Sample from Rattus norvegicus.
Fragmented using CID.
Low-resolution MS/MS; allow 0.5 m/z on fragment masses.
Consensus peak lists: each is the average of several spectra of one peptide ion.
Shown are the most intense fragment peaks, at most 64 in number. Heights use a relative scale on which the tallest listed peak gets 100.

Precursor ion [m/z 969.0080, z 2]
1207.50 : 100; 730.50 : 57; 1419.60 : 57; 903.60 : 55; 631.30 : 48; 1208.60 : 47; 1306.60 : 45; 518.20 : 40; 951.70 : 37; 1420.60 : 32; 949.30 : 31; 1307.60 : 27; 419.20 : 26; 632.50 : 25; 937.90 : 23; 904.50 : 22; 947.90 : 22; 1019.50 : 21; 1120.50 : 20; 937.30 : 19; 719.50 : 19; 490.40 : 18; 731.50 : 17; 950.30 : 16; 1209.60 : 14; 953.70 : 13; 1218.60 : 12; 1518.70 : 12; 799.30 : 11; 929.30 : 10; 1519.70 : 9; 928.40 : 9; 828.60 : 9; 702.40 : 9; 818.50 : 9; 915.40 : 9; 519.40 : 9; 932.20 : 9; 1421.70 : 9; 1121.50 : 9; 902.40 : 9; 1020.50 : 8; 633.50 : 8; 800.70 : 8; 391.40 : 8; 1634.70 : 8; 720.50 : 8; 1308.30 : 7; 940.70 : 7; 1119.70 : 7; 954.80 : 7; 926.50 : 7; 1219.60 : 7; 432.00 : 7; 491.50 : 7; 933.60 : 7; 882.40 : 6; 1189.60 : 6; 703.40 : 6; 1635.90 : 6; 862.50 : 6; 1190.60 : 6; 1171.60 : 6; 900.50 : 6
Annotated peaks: y12 = 1207.50 | b7 = 730.50 | y14 = 1419.60 | b6 = 631.30 | y12 13C = 1208.60 | y13 = 1306.60 | b5 = 518.20 | y14 13C = 1420.60 | y13 13C = 1307.60 | b4 = 419.20 | y10 = 1019.50 | y11 = 1120.50 | y7 = 719.50 | b7 13C = 731.50 | b12 = 1218.60 | y15 = 1518.70 | b8-H2O = 799.30 | y15 13C = 1519.70 | y16²⁺ = 828.60 | a7 = 702.40 | y8 = 818.50 | y9-NH3 = 915.40 | y11 13C = 1121.50 | y10 13C = 1020.50 | b16 = 1634.70 | y7 13C = 720.50 | b11 = 1119.70 | b12 13C = 1219.60 | y12-H2O = 1189.60 | b9-H2O = 900.50
Match: Q(pyro)GIHVLVSTSNVSSLEGAR (high, 99%)
Formula: C82H137N25O29; Share of listed intensity explained: 60%; Cleavages seen: 10 of 18; Source protein: Fatty acid synthase (Fasn, P12785); Protein's organism: Rattus norvegicus